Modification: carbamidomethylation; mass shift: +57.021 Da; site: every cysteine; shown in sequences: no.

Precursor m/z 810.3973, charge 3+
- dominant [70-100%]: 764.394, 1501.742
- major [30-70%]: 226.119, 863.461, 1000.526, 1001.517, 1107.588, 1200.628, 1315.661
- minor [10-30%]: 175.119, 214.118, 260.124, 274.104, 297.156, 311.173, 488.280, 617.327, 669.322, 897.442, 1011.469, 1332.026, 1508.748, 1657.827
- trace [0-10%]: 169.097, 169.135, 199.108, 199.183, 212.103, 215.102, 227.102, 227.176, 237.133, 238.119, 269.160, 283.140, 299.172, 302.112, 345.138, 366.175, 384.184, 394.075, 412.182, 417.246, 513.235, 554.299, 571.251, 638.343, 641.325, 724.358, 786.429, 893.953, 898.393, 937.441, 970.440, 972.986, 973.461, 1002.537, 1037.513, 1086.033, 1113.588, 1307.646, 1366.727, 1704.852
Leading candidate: SATPGAASEGVWDSIHVFEAIER
Certainty: firm, 99%
Monoisotopic mass: 2428.1659 Da
Precursor mass error: +1.7 ppm
Explained intensity: 61%
Bond coverage: 16 of 22
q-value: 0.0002
Protein match: F-actin-capping protein subunit beta (BJF96_g4697, A0A366NH43)
Protein's organism: Verticillium dahliae
Peak assignments: 175.119 y(1), 199.108 internal TP, 226.119 internal PGA, 237.133 internal HV, 260.124 b(3), 274.104 internal SEG, 297.156 internal PGAA, 302.112 internal WD, 345.138 internal ASEG, 417.246 y(3), 488.280 y(4), 617.327 y(5), 764.394 y(6), 863.461 y(7), 893.953 y(15)(2+), 937.441 y(16)(2+), 972.986 y(17)(2+), 1000.526 y(8), 1113.588 y(9), 1200.628 y(10), 1315.661 y(11), 1501.742 y(12), 1657.827 y(14)

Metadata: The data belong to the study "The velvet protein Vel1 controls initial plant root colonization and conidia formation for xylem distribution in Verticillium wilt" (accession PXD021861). Taxon: Verticillium dahliae JR2. Conditions of this sample: strain: JR2; material: mycelium; medium: potato dextrose medium; time: 72 h growth; extract: GFP-Trap affinity pull-down. Protease for the digest: trypsin. Data were collected on Q Exactive HF. Note that fragments of known charge are reported as if singly charged.